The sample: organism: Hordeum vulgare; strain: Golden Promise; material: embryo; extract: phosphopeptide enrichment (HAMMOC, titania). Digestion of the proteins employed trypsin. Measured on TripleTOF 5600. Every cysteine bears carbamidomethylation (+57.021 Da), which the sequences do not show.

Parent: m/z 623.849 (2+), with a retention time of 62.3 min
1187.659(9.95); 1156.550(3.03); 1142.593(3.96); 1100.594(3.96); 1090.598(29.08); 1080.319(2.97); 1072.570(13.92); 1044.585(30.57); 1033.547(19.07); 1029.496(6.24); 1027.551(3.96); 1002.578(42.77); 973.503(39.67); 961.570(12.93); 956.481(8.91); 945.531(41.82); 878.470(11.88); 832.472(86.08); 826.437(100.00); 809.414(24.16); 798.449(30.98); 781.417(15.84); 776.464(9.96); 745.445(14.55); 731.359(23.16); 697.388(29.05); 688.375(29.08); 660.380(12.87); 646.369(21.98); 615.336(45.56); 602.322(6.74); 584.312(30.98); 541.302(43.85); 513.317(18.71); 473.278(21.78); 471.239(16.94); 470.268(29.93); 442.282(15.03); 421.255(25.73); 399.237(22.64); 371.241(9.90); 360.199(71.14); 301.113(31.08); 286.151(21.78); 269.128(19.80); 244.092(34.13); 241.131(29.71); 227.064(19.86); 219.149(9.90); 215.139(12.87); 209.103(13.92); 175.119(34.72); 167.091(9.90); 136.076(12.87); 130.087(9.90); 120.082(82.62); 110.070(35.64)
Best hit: RENALLEFVR
Match probability: 99%
Modifications: none
Calculated monoisotopic mass: 1245.6830 Da
Backbone bonds with an ion: 8 of 9
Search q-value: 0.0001
Order not fixed by the main ion series: N3-A4
Explained peaks: {"b7+": 826.437, "imm(F)": 120.082, "prec-NH3++": 615.336, "b8+": 973.503, "y1+": 175.119, "b5+": 584.312, "a7+": 798.449, "a9+": 1044.585, "y9+": 1090.598, "b6+": 697.388, "y3+": 421.255, "b7-NH3+": 809.414, "y5-NH3+": 646.369, "b2+": 286.151, "b2-NH3+": 269.128, "b4+": 471.239, "b9+": 1072.570, "y6+": 776.464, "b8-NH3+": 956.481}
Likely also present: DQGISVLTDAVK, 2+, precursor 623.34. Ions: b2+ 244.092, b3+ 301.113, y7+ 745.445, y8+ 832.472, y10+ 1002.578